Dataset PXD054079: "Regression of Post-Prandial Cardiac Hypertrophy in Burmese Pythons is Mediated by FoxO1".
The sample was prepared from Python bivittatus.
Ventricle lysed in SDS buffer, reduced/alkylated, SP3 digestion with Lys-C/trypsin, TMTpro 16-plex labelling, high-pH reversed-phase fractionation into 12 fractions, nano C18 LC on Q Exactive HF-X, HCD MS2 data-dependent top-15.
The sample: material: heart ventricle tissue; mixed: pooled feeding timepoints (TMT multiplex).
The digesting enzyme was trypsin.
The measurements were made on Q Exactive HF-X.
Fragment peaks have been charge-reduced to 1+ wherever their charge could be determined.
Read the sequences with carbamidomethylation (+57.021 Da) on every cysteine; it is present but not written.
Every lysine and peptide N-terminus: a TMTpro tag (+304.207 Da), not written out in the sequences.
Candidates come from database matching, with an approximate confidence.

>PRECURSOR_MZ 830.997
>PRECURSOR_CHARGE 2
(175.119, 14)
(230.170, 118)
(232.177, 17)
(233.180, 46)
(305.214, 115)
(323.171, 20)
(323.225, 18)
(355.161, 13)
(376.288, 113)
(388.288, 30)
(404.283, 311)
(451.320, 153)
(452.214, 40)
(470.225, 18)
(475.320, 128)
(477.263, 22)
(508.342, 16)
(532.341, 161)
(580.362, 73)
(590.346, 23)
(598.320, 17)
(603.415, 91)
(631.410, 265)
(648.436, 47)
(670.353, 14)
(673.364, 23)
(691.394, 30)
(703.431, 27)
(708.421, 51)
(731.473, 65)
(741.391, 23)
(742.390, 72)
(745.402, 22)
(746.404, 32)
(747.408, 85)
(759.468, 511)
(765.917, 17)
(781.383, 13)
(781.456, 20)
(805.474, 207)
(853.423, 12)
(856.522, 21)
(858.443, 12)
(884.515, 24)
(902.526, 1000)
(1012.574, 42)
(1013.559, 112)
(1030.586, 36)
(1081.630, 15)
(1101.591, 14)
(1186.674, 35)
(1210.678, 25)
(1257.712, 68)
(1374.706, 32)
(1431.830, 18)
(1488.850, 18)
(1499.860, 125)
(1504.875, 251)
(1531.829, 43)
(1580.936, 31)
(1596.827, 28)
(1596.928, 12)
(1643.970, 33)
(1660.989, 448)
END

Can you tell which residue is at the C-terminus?
Lysine, i.e. K.

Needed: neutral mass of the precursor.
It comes to 1659.979 Da, via (m/z − 1.00728) × 2.

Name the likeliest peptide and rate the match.
VAGVQPPQEK
Confidence in the match: 99%

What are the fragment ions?
305.21 (intact tag) | 323.17 (internal QPP) | 355.16 (internal PQE) | 376.29 (a1) | 404.28 (b1) | 451.32 (y1) | 452.21 (internal PPQE) | 475.32 (b2) | 532.34 (b3) | 580.36 (y2) | 603.42 (a4) | 631.41 (b4) | 691.39 (y3-NH3) | 708.42 (y3) | 731.47 (a5) | 759.47 (b5) | 805.47 (y4) | 856.52 (b6) | 884.52 (y5-H2O) | 902.53 (y5) | 1012.57 (y6-H2O) | 1013.56 (y6-NH3) | 1030.59 (y6) | 1081.63 (b8) | 1186.67 (y8) | 1210.68 (b9) | 1257.71 (y9) | 1660.99 (parent)

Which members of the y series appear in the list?
y1, y2, y3, y4, y5, y6, y8 and y9.

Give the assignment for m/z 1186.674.
m/z 1186.674 is due to y8, that is, the last 8 residues (GVQPPQEK), charge 1+.

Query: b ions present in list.
b1, b2, b3, b4, b5, b6, b8 and b9.

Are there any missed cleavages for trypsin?
No.